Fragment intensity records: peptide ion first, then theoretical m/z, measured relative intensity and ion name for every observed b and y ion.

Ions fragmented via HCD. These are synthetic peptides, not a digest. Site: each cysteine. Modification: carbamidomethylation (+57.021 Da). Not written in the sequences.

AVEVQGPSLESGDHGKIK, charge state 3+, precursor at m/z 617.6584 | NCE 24
147.113	1 y1
171.113	35 b2
300.155	33 b3
399.224	16 b4
421.230	1 y8 2+
445.313	1 y4
485.751	1 y9 2+
527.282	7 b5
582.372	4 y5
584.304	4 b6
585.809	2 y11 2+
634.336	23 y12 2+
662.846	94 y13 2+
726.876	63 y14 2+
768.389	1 b8
776.410	52 y15 2+
840.931	100 y16 2+
970.495	2 y9
1267.664	1 y12

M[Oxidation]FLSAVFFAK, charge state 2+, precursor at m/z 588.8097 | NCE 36
147.113	49 y1
218.150	69 y2
295.111	80 b2
365.218	83 y3
408.195	59 b3
495.227	2 b4
512.287	83 y4
611.355	33 y5
682.392	28 y6
769.424	100 y7
812.401	2 b7
882.508	51 y8
1029.577	11 y9

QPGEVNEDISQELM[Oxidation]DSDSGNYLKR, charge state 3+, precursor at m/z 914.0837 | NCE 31
175.119	84 y1
226.119	8 b2
283.140	10 b3
303.214	42 y2
375.716	6 y6 2+
416.298	29 y3
419.233	23 y7 2+
511.251	6 b5
520.262	23 y9 2+
577.775	15 y10 2+
579.361	24 y4
651.293	24 y11 2+
693.404	11 y5
707.835	15 y12 2+
750.426	44 y6
772.357	18 y13 2+
837.458	89 y7
869.364	19 b8
879.902	47 y15 2+
936.444	33 y16 2+
952.485	50 y8
982.448	13 b9
993.957	18 y17 2+
1039.517	83 y9
1058.479	20 y18 2+
1069.480	6 b10
1115.500	38 y19 2+
1154.544	100 y10
1165.034	21 y20 2+
1283.566	10 b23 2+
1301.579	55 y11
1414.663	27 y12
1543.706	16 y13
1671.764	8 y14

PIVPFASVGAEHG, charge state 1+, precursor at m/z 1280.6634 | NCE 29
211.144	5 b2
213.098	10 y2
310.213	6 b3
342.141	4 y3
470.199	20 y5
569.268	16 y6
625.371	8 b6
656.300	26 y7
712.403	6 b7
727.337	14 y8
811.471	8 b8
874.405	4 y9
939.530	7 b10
971.458	100 y10
1068.572	14 b11
1070.526	15 y11
1205.631	26 b12

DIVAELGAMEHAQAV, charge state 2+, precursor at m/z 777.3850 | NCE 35
118.086	7 y1
189.123	12 y2
229.118	100 b2
317.182	4 y3
328.187	70 b3
388.219	2 y4
399.224	37 b4
525.278	26 y5
528.266	23 b5
641.350	3 b6
654.321	8 y6
698.372	3 b7
785.361	9 y7
856.398	13 y8
913.420	44 y9
1026.504	25 y10
1155.546	10 y11
1166.551	2 b11
1226.583	15 y12
1237.588	2 b12
1325.652	4 y13
1365.647	2 b13

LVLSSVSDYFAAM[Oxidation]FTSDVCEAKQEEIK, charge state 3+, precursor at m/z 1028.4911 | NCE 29
147.113	7 y1
213.160	100 b2
260.197	10 y2
326.244	23 b3
413.276	13 b4
500.308	8 b5
518.282	10 y4
617.311	8 y10 2+
646.341	8 y5
951.435	27 y16 2+
986.953	26 y17 2+
1060.487	33 y18 2+
1134.546	9 y9
1142.019	25 y19 2+
1199.532	19 y20 2+
1233.614	16 y10
1243.049	79 y21 2+
1292.583	24 y22 2+
1336.099	35 y23 2+
1348.117	11 b24 2+
1348.641	10 y11
1379.615	40 y24 2+
1435.673	11 y12
1436.157	30 y25 2+

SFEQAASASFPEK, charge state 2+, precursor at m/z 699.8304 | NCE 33
147.113	9 y1
235.108	42 b2
276.155	5 y2
364.150	15 b3
373.208	100 y3
454.230	1 y9 2+
492.209	5 b4
520.277	17 y4
563.246	6 b5
607.309	16 y5
634.283	1 b6
678.346	13 y6
721.315	1 b7
765.378	29 y7
792.352	1 b8
836.415	33 y8
879.384	1 b9
907.452	30 y9
1035.510	10 y10
1164.553	8 y11

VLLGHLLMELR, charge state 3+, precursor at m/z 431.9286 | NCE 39
175.119	41 y1
213.160	12 b2
288.203	63 y2
417.246	10 y3
456.260	13 y7 2+
484.771	3 y8 2+
548.286	40 y4
661.370	100 y5
774.454	97 y6
911.513	6 y7
968.535	19 y8
1081.619	2 y9

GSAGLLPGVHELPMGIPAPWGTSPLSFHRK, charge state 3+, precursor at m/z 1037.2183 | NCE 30
147.113	1 y1
216.098	2 b3
273.119	7 b4
303.214	4 y2
386.203	20 b5
440.273	6 y3
442.759	5 y7 2+
486.275	2 y8 2+
499.287	12 b6
565.309	3 y10 2+
587.341	4 y4
596.340	1 b7
614.838	2 b13 2+
658.349	5 y11 2+
674.373	5 y5
680.358	2 b14 2+
706.875	100 y12 2+
708.869	10 b15 2+
742.394	9 y13 2+
752.430	4 b9
765.411	9 b16 2+
787.457	2 y6
790.920	71 y14 2+
813.937	2 b17 2+
847.462	2 y15 2+
849.456	2 b18 2+
875.973	2 y16 2+
884.510	24 y7
889.489	6 b10
941.493	2 y17 2+
971.542	11 y8
990.020	6 y18 2+
991.022	4 b20 2+
1018.532	9 b11
1019.533	7 b21 2+
1046.562	4 y19 2+
1072.590	6 y9
1111.083	3 y20 2+
1129.611	23 y10
1131.616	22 b12
1179.612	7 y21 2+
1228.668	2 b13
1257.657	4 y23 2+
1306.184	52 y24 2+
1315.691	9 y11
1359.709	3 b14
1362.726	9 y25 2+
1412.743	34 y12
1416.730	12 b15
1483.781	7 y13
1529.814	32 b16
1580.833	23 y14
1697.904	8 b18

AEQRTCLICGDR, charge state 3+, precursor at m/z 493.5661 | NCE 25
175.119	5 y1
201.087	15 b2
243.127	1 b4 2+
254.103	11 y4 2+
290.146	1 y2
293.651	1 b5 2+
310.645	7 y5 2+
329.146	1 b3
347.167	16 y3
367.187	1 y6 2+
373.666	12 b6 2+
430.208	18 b7 2+
447.202	1 y7 2+
485.247	2 b4
486.750	3 b8 2+
507.198	100 y4
566.766	1 b9 2+
575.776	12 y9 2+
586.294	2 b5
620.282	37 y5
639.806	90 y10 2+
704.327	16 y11 2+
733.366	8 y6
746.325	17 b6
859.409	39 b7
893.397	2 y7
972.493	8 b8
994.444	1 y8

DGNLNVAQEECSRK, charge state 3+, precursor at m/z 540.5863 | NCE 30
147.113	17 y1
173.056	15 b2
287.099	34 b3
390.246	4 y3
404.685	6 y6 2+
468.714	15 y7 2+
504.232	100 y8 2+
550.277	14 y4
553.767	70 y9 2+
610.788	88 y10 2+
613.294	9 b6
667.330	57 y11 2+
679.319	16 y5
724.352	30 y12 2+
808.362	21 y6
936.420	20 y7
1007.457	22 y8